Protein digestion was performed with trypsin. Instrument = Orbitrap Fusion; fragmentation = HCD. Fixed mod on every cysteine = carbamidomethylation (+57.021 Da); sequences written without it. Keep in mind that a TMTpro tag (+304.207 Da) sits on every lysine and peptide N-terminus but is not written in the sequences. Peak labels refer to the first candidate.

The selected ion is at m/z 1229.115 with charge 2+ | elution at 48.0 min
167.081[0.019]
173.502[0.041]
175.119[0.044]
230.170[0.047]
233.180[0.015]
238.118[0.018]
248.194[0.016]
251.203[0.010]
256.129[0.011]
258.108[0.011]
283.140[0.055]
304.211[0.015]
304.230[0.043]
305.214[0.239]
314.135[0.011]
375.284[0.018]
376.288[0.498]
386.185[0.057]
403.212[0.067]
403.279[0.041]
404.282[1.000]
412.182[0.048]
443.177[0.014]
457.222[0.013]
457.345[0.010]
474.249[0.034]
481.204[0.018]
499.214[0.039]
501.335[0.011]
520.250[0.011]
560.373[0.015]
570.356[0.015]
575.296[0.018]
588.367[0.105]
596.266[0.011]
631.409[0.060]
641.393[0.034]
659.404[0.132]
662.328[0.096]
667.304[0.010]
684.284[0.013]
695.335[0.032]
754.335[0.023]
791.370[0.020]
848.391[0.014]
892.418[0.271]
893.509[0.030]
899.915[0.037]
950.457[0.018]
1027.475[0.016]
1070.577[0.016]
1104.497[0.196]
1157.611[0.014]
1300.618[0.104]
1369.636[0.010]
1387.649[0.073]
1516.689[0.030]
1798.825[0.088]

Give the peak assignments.
175.119,y(1)
238.118,int(PSA-H2O)
256.129,int(PSA)
258.108,int(QE)
283.140,int(PGQ)
305.214,whole tag
314.135,int(ESP)
376.288,a(1)
386.185,y(3)-NH3
403.212,y(3)
404.282,b(1)
412.182,int(PGQE)
443.177,int(PDTE)
457.222,y(4)-NH3
474.249,y(4)
499.214,int(PGQES)
501.335,b(2)
560.373,a(3)
570.356,b(3)-H2O
575.296,y(5)
588.367,b(3)
596.266,int(PGQESP)
631.409,a(4)
641.393,b(4)-H2O
659.404,b(4)
662.328,y(6)
791.370,y(7)
892.418,y(8)
899.915,y(17)++
1027.475,y(20)++
1070.577,b(8)
1104.497,y(10)
1157.611,b(9)
1300.618,y(12)
1369.636,y(13)-H2O
1387.649,y(13)
1516.689,y(14)
1798.825,y(17)

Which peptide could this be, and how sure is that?
VPSAPGQESPVPDTESTAPMR (prob. 99%)

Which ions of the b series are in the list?
b1, b2, b3, b4, b8 and b9.

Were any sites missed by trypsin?
No site was missed.